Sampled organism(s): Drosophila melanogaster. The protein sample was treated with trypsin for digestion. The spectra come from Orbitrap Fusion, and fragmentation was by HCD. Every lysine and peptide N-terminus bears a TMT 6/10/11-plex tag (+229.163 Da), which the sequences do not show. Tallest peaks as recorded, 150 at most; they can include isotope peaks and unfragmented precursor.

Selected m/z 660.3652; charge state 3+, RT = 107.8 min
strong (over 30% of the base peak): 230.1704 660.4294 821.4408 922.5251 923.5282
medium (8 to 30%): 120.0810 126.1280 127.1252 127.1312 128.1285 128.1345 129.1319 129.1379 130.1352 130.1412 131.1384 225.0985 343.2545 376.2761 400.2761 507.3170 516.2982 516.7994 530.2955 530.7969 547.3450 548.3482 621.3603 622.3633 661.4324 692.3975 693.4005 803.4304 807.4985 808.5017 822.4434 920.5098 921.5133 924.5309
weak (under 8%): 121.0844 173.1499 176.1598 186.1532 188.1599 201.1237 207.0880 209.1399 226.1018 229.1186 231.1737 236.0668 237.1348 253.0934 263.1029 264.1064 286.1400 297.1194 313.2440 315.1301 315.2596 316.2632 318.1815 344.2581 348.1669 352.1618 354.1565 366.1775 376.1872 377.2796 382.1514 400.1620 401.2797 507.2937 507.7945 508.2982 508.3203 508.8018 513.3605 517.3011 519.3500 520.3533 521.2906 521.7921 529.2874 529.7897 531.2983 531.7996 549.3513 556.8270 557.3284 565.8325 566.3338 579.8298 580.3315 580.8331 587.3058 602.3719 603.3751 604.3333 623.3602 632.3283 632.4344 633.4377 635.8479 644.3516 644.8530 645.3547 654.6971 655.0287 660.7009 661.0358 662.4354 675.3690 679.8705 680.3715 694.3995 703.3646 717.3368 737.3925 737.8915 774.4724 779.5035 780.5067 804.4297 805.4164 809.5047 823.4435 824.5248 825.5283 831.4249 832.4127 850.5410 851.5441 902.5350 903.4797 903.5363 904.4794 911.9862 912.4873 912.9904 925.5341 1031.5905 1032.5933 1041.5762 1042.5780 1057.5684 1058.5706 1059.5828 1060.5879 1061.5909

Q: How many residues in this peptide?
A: Residue count: 13.

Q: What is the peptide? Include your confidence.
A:
1. IGFLFDHVEANMK | 99%

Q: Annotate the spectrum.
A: 120.08 is Imm-F | 121.08 is Imm-F 13C | 126.13 is reporter ion | 127.13 is reporter ion | 127.13 is reporter ion | 128.13 is reporter ion | 128.13 is reporter ion | 129.13 is reporter ion | 129.14 is reporter ion | 130.14 is reporter ion | 130.14 is reporter ion | 131.14 is reporter ion | 201.12 is int. VE-CO | 209.14 is int. HV-CO | 225.10 is int. DH-CO | 226.10 is int. DH-CO 13C | 229.12 is int. VE | 230.17 is cleaved tag | 231.17 is cleaved tag 13C | 237.13 is int. HV | 253.09 is int. DH | 263.10 is int. FD | 264.11 is int. FD 13C | 297.12 is int. EAN-H2O | 315.13 is int. EAN | 315.26 is a1 | 316.26 is a1 13C | 318.18 is int. GFL | 343.25 is b1 | 344.26 is b1 13C | 348.17 is int. HVE-H2O | 352.16 is int. DHV | 366.18 is int. HVE | 376.19 is int. LFD | 376.28 is y1 | 377.28 is y1 13C | 400.16 is int. FDH | 400.28 is b2 | 401.28 is b2 13C | 507.32 is y2 | 508.32 is y2 13C | 519.35 is a3 | 520.35 is a3 13C | 521.29 is b7-H2O 2+ | 521.79 is b7-H2O 2+ 13C | 529.29 is y7 2+ | 529.79 is y7 2+ 13C | 530.30 is b7 2+ | 530.80 is b7 2+ 13C | 531.30 is b7 2+ 13C2 | 531.80 is b7 2+ 13C3 | 547.35 is b3 | 548.35 is b3 13C | 549.35 is b3 13C2 | 579.83 is b8 2+ | 580.33 is b8 2+ 13C | 580.83 is b8 2+ 13C2 | 604.33 is y3-NH3 | 621.36 is y3 | 622.36 is y3 13C | 644.35 is b9 2+ | 644.85 is b9 2+ 13C | 645.35 is b9 2+ 13C2 | 654.70 is p-NH3 3+ | 655.03 is p-NH3 3+ 13C | 675.37 is y4-NH3 | 679.87 is b10 2+ | 680.37 is b10 2+ 13C | 692.40 is y4 | 693.40 is y4 13C | 694.40 is y4 13C2 | 779.50 is a5 | 780.51 is a5 13C | 803.43 is y5-H2O | 804.43 is y5-H2O 13C | 807.50 is b5 | 808.50 is b5 13C | 809.50 is b5 13C2 | 821.44 is y5 | 822.44 is y5 13C | 823.44 is y5 13C2 | 903.48 is y6-NH3 | 904.48 is y6-NH3 13C | 920.51 is y6 | 921.51 is y6 13C | 922.53 is b6 | 923.53 is b6 13C | 924.53 is b6 13C2 | 925.53 is b6 13C3 | 1031.59 is a7 | 1032.59 is a7 13C | 1041.58 is b7-H2O | 1042.58 is b7-H2O 13C | 1057.57 is y7 | 1058.57 is y7 13C | 1059.58 is b7 | 1060.59 is b7 13C | 1061.59 is b7 13C2